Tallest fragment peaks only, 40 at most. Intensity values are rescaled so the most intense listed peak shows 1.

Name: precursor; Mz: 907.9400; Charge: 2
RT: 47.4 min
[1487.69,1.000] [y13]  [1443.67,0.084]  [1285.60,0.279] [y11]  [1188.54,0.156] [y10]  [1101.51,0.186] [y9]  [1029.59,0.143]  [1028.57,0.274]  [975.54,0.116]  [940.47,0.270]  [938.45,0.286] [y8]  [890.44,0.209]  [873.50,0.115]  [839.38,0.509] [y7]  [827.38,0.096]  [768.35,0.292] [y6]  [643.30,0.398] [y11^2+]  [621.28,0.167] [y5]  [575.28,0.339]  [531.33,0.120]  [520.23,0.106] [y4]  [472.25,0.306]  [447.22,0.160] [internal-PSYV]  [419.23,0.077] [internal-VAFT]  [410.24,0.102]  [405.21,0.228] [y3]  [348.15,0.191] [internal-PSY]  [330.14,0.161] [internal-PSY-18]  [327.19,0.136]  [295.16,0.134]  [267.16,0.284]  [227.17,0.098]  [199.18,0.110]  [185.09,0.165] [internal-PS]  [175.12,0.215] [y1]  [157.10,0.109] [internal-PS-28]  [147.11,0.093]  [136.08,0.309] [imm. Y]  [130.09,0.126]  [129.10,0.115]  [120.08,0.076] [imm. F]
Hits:
#1 GNRTTPSYVAFTDTER, probability 90%
Formula: C77H119N23O28 | Share of listed intensity explained: 61% | Neutral mass: 1813.865 Da | Order not fixed by the main ion series: G1-R3, T14-E15

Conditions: The biological source of the sample is Homo sapiens. The sample: run type: fraction series; strain: HEK293; material: cells; dose: 1 mg peptide; fraction: 02. Dissociation method: HCD.